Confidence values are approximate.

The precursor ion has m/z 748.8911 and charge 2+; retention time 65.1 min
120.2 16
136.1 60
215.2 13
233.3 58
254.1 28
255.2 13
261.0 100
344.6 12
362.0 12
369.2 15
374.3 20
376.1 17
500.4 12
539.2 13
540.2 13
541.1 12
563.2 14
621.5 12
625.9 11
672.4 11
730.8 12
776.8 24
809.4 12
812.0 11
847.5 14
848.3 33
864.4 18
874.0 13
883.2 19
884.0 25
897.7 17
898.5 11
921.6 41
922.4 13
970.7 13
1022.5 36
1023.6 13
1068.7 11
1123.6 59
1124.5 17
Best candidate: IFLTTGDPIYSNR 0.99
Mass error: +0.4 ppm | Share of listed intensity explained: 55% | Backbone bonds with an ion: 7 of 12 | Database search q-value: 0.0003 | Neutral mass: 1495.768 Da | Residues the ladder does not order: I1-F2, D7-I9, S11-R13
Peak labels:
120.2 16 F immonium
136.1 60 Y immonium
215.2 13 unknown
233.3 58 a2
254.1 28 unknown
255.2 13 unknown
261.0 100 b2
344.6 12 unknown
362.0 12 unknown
369.2 15 unknown
374.3 20 b3
376.1 17 y3
500.4 12 unknown
539.2 13 y4
540.2 13 unknown
541.1 12 unknown
563.2 14 unknown
621.5 12 unknown
625.9 11 unknown
672.4 11 unknown
730.8 12 unknown
776.8 24 unknown
809.4 12 unknown
812.0 11 unknown
847.5 14 unknown
848.3 33 unknown
864.4 18 y7
874.0 13 unknown
883.2 19 unknown
884.0 25 unknown
897.7 17 unknown
898.5 11 unknown
921.6 41 y8
922.4 13 y8 M+1
970.7 13 unknown
1022.5 36 y9
1023.6 13 y9 M+1
1068.7 11 unknown
1123.6 59 y10
1124.5 17 y10 M+1

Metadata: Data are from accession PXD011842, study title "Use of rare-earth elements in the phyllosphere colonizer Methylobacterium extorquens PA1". Species of origin: Methylorubrum extorquens PA1. Sample details: strain: PA1; material: bacterial cells. Proteins were digested with trypsin. Which instrument and fragmentation? Orbitrap Fusion and HCD. Fragment masses are of low resolution, good to about 0.5 m/z.